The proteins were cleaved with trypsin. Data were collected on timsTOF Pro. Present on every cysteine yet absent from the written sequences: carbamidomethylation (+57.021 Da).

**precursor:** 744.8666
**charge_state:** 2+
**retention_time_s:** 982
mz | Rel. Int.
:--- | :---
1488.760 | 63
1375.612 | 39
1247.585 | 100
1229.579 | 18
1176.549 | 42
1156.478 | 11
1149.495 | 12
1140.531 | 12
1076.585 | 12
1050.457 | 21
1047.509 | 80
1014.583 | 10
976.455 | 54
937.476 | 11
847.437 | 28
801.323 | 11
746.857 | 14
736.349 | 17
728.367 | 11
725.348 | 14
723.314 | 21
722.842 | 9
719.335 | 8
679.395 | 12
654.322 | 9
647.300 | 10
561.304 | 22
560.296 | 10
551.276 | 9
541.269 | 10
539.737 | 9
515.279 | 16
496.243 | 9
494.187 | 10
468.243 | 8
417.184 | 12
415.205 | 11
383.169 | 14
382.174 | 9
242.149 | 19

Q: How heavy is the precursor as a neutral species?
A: M = (m/z − 1.00728) × 2 = 1487.719 Da.

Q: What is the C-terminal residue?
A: K (lysine).

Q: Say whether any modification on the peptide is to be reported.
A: No, none to report.

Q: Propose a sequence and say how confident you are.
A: LQAEAETWQDAVK - 99%

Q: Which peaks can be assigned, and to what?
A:
242.149  b2+
496.243  b5-NH3+
560.296  y5+
725.348  b7-H2O+
728.367  y6-H2O+
736.349  parent-NH3++
847.437  y7+
976.455  y8+
1047.509  y9+
1176.549  y10+
1229.579  y11-H2O+
1247.585  y11+

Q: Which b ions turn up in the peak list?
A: b2.

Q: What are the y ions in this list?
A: y5, y7, y8, y9, y10 and y11.